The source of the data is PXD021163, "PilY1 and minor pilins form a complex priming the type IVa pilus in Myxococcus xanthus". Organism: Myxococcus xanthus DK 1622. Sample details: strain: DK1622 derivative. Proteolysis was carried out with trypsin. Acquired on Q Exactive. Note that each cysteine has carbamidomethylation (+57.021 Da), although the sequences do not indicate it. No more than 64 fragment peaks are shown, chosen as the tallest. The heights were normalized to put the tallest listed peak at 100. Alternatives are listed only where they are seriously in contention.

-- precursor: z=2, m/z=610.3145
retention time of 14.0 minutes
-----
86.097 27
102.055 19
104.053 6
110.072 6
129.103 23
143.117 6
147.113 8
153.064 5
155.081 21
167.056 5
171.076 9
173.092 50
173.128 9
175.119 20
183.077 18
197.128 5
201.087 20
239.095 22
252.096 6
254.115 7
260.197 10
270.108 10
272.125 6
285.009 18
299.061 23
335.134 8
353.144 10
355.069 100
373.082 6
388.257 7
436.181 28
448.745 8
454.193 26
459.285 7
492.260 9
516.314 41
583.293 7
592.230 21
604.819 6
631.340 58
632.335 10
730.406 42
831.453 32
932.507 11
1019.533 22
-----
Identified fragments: 86.097 = L/I immonium | 102.055 = a1 | 129.103 = y1-H2O | 147.113 = y1 | 173.092 = a2 | 183.077 = b2-H2O | 201.087 = b2 | 260.197 = y2 | 270.108 = b3-H2O | 272.125 = int. VDG | 388.257 = y3 | 459.285 = y4 | 516.314 = y5 | 631.340 = y6 | 730.406 = y7 | 831.453 = y8 | 932.507 = y9 | 1019.533 = y10
Proposed sequence: EASTTVDGAQLK
Confidence: 99%
Share of listed intensity explained: 50%; Backbone bonds with an ion: 10 of 11; Protein's organism: Myxococcus xanthus; Residues whose order the peaks leave open: E1-A2